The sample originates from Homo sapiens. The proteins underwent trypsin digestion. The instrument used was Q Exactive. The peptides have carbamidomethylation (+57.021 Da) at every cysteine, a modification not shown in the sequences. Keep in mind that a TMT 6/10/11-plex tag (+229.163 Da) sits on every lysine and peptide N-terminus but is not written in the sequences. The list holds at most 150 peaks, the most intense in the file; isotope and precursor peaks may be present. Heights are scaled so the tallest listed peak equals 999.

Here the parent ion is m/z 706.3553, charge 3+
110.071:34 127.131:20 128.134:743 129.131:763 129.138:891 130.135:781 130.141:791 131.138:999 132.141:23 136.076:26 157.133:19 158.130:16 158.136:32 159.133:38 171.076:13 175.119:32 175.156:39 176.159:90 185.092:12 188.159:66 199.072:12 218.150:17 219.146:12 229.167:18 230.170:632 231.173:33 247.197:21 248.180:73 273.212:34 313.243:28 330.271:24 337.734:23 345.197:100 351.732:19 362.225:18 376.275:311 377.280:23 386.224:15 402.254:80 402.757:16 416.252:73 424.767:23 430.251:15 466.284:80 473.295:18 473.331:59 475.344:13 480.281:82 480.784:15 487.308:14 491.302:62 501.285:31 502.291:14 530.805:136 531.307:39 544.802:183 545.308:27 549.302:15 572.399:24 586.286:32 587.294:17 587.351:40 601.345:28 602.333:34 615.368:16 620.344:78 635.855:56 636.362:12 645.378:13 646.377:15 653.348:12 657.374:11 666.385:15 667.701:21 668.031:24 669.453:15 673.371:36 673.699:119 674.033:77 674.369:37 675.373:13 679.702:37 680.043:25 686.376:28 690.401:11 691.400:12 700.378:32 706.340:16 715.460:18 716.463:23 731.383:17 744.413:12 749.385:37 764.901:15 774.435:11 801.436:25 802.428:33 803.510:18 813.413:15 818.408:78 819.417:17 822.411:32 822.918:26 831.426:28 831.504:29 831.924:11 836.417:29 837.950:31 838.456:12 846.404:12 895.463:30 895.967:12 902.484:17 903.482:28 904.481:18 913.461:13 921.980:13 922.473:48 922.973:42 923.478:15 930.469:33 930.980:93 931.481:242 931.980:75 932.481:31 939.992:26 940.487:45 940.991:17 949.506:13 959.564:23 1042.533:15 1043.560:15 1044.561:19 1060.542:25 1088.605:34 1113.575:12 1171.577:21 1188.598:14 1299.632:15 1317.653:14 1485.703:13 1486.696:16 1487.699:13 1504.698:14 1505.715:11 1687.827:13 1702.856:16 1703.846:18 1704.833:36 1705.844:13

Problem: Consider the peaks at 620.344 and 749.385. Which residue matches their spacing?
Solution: The two peaks differ by 129.041; this matches glutamate (E), residue mass 129.043.

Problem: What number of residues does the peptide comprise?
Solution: The peptide has 11 residues.

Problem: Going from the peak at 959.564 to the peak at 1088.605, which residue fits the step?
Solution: The observed gap, 129.041, agrees with the residue mass of glutamate (E), 129.043.

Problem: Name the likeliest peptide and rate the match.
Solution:
  DKEQELS(ph)EEDK, high, 90%

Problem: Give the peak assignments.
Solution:
127.131: reporter
128.134: reporter
129.131: reporter
129.138: reporter
130.135: reporter
130.141: reporter
131.138: reporter
132.141: reporter+i
230.170: whole tag
231.173: whole tag+i
345.197: b1
351.732: b2(2+)
376.275: y1
377.280: y1+i
416.252: b3(2+)
473.295: y2-18
480.281: b4(2+)
480.784: b4(2+)+i
491.302: y2
544.802: b5(2+)
545.308: b5(2+)+i
601.345: b6(2+)
602.333: y3-18
615.368: int. KEQ
620.344: y3
635.855: b7-98(2+)
636.362: b7-98(2+)+i
673.699: p-98(3+)
674.033: p-98(3+)+i
674.369: p-98(3+)+2i
700.378: b8-98(2+)
731.383: y4-18
744.413: int. KEQE
749.385: y4
764.901: b9-98(2+)
818.408: y5-98
819.417: y5-98+i
822.411: b10-98(2+)
822.918: b10-98(2+)+i
831.504: b3
837.950: y10-98(2+)
838.456: y10-98(2+)+i
959.564: b4
1060.542: y7-98
1088.605: b5
1188.598: y8-98

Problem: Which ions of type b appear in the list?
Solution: b1, b2, b3, b4, b5 and b6.

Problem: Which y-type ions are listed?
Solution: y1, y2, y3 and y4.

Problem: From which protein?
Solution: 26S proteasome non-ATPase regulatory subunit 2 (PSMD2, Q13200), residues 40 to 50.

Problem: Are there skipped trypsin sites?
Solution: Yes; the enzyme missed 1, after K2.